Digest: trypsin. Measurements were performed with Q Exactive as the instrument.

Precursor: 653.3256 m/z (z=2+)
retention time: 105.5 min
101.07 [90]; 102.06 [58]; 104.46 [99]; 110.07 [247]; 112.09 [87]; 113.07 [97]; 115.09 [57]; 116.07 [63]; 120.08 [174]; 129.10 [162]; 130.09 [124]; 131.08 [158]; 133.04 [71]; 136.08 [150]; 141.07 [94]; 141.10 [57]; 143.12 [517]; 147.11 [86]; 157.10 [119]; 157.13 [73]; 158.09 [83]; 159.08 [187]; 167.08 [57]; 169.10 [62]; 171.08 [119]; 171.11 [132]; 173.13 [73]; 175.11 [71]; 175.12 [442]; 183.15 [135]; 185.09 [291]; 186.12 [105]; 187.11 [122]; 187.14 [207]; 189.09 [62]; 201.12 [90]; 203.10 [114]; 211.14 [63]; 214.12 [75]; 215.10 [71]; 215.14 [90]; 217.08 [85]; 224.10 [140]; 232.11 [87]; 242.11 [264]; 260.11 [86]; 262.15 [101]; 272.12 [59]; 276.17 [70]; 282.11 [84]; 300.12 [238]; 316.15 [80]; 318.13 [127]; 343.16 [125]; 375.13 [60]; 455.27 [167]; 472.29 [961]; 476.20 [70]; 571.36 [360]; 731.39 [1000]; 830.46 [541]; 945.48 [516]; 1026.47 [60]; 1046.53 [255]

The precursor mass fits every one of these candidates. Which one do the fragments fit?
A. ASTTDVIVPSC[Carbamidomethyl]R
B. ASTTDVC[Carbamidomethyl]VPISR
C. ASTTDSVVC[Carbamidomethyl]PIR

B.

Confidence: very high
Peaks accounted for: 112.09 = R-NH3 immonium, 131.08 = a_2, 133.04 = C(cam) immonium, 141.07 = b_2-H2O, 158.09 = y_1-NH3, 159.08 = b_2, 171.08 = int. ST-H2O, 173.13 = int. IS-CO, 175.11 = int. TT-CO, 175.12 = y_1, 183.15 = int. PI-CO, 185.09 = int. TT-H2O, 187.11 = int. DV-CO, 189.09 = int. ST, 201.12 = int. IS, 203.10 = int. TT, 211.14 = int. PI, 215.10 = int. DV, 217.08 = int. TD, 232.11 = int. VC[Carbamidomethyl]-CO, 242.11 = b_3-H2O, 260.11 = int. VC[Carbamidomethyl], 262.15 = y_2, 300.12 = int. TTD-H2O, 316.15 = int. TDV, 318.13 = int. TTD, 343.16 = b_4-H2O, 375.13 = int. DVC[Carbamidomethyl], 455.27 = y_4-NH3, 472.29 = y_4, 476.20 = b_5, 571.36 = y_5, 731.39 = y_6, 830.46 = y_7, 945.48 = y_8, 1046.53 = y_9